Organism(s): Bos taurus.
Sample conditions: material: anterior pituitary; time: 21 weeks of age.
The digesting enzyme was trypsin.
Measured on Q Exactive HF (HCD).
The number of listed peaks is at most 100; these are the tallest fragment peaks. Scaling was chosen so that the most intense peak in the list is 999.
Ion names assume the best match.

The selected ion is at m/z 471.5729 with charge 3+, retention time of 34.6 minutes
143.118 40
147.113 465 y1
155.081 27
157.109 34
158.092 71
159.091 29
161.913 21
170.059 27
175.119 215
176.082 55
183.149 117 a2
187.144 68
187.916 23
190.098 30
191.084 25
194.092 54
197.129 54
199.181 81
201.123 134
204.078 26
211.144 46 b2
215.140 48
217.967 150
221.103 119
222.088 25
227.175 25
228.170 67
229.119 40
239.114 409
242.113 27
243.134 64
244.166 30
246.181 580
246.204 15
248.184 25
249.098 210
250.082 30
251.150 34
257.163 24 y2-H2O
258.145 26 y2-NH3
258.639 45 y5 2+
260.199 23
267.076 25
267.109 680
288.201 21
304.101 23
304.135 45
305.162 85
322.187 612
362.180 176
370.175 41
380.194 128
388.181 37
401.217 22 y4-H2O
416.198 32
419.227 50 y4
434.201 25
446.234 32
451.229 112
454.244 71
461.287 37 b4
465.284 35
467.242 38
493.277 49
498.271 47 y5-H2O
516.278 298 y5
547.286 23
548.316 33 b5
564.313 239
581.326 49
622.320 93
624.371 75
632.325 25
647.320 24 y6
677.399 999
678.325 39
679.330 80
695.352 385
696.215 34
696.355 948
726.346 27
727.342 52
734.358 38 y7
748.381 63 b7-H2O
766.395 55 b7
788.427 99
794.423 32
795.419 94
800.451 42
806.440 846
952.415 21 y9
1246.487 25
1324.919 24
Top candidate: PLLHSMSMPGSQK [0.90]
Modified residues: none
Monoisotopic mass: 1411.6952 Da
Bonds covered: 8 of 12
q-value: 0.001
Protein match: Paternally-expressed gene 3 protein (PEG3, Q6H236)
Location: 704-716
Measured neutral mass: 1411.697 Da